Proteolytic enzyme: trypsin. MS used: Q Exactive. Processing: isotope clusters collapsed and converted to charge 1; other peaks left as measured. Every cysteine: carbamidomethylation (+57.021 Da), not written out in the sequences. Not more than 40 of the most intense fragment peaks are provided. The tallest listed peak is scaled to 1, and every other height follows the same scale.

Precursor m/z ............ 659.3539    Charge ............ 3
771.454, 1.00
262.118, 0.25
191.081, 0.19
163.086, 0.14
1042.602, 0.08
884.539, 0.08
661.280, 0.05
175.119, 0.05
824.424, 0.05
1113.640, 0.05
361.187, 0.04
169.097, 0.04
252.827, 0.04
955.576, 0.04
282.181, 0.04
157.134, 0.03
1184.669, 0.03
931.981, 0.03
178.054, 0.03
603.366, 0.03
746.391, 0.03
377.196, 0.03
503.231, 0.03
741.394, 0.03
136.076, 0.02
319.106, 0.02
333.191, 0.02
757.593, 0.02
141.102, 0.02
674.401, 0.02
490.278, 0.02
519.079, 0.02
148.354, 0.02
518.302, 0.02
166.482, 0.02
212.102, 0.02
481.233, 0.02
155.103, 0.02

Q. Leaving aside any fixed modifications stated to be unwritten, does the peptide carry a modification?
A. Yes, namely carbamylation on the N-terminus.

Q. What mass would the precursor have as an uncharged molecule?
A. Evaluating 3 × (m/z − 1.00728) gives 1975.040 Da.

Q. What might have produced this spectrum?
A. (+43.01)-FAVCSALAASALPALIMAR
Estimated confidence: 90%
Next best: none close

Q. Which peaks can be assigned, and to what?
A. 771.454 -> y7, 262.118 -> b2, 191.081 -> b1, 163.086 -> a1, 1042.602 -> y10, 884.539 -> y8, 661.280 -> b6-H2O, 175.119 -> y1, 1113.640 -> y11, 361.187 -> b3, 169.097 -> int PA, 955.576 -> y9, 282.181 -> int ALP, 603.366 -> y5, 377.196 -> y3, 319.106 -> int CSA, 333.191 -> a3, 141.102 -> int PA-CO, 674.401 -> y6, 490.278 -> y4

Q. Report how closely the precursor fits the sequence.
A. Compared with the calculated m/z (659.3534), the error amounts to +0.8 ppm.

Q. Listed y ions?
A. y1, y3, y4, y5, y6, y7, y8, y9, y10 and y11.

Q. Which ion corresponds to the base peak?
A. Ion: y7. m/z: 771.454. Corresponds to the last 7 residues (PALIMAR), charge 1+.

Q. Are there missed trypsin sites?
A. None were missed.